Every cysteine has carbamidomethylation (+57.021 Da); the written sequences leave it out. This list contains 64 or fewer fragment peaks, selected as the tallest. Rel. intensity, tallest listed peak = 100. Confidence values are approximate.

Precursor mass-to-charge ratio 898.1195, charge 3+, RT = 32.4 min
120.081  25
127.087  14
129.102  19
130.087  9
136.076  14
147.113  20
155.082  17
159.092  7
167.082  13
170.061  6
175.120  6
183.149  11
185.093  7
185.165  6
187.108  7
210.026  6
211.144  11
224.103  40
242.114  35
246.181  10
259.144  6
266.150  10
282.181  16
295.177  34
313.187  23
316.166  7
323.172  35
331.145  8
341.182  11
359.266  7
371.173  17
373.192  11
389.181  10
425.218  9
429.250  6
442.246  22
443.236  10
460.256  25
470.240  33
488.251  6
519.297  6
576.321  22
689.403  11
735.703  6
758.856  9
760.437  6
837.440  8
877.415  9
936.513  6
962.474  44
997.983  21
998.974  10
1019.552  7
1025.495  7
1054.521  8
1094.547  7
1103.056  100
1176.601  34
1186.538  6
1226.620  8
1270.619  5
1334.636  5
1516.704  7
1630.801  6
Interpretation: GPSVFPLAPCSRSTSESTAALGCLVK, confident, 99%
Modified residues: only the fixed ones
Chemical formula: C115H190N32O38S2
Monoisotopic mass: 2691.3360 Da
Mass error: +0.2 ppm
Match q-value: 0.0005
Stretches of unproven order: G1-P2, P9-E16, S17-A19
Peak identities:
120.081  25 [F immonium]
127.087  14 [a2]
129.102  19 [y1-H2O]
130.087  9 [y1-NH3]
136.076  14 [n/a]
147.113  20 [y1]
155.082  17 [b2]
159.092  7 [n/a]
167.082  13 [int(PS-H2O)]
170.061  6 [n/a]
175.120  6 [n/a]
183.149  11 [int(PL-CO)]
185.093  7 [int(PS)]
185.165  6 [n/a]
187.108  7 [int(SV)]
210.026  6 [n/a]
211.144  11 [int(PL)]
224.103  40 [b3-H2O]
242.114  35 [b3]
246.181  10 [y2]
259.144  6 [n/a]
266.150  10 [n/a]
282.181  16 [int(PLA)]
295.177  34 [n/a]
313.187  23 [a4]
316.166  7 [n/a]
323.172  35 [b4-H2O]
331.145  8 [int(LGC)]
341.182  11 [b4]
359.266  7 [y3]
371.173  17 [n/a]
373.192  11 [int(CLV)]
389.181  10 [n/a]
425.218  9 [n/a]
429.250  6 [int(FPLA)]
442.246  22 [n/a]
443.236  10 [n/a]
460.256  25 [a5]
470.240  33 [b5-H2O]
488.251  6 [b5]
519.297  6 [y4]
576.321  22 [y5]
689.403  11 [y6]
735.703  6 [n/a]
758.856  9 [n/a]
760.437  6 [y7]
837.440  8 [n/a]
877.415  9 [n/a]
936.513  6 [n/a]
962.474  44 [y18++]
997.983  21 [y19++]
998.974  10 [n/a]
1019.552  7 [y10]
1025.495  7 [n/a]
1054.521  8 [y20++]
1094.547  7 [y21-NH3++]
1103.056  100 [y21++]
1176.601  34 [n/a]
1186.538  6 [n/a]
1226.620  8 [n/a]
1270.619  5 [n/a]
1334.636  5 [n/a]
1516.704  7 [n/a]
1630.801  6 [n/a]

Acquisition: organism=Homo sapiens. Conditions of this sample: material: cord blood serum; clinical group: HLA-conferred type 1 diabetes risk; time: birth. Peptides were produced with trypsin as the protease. Fragmentation: HCD; instrument: Q Exactive HF.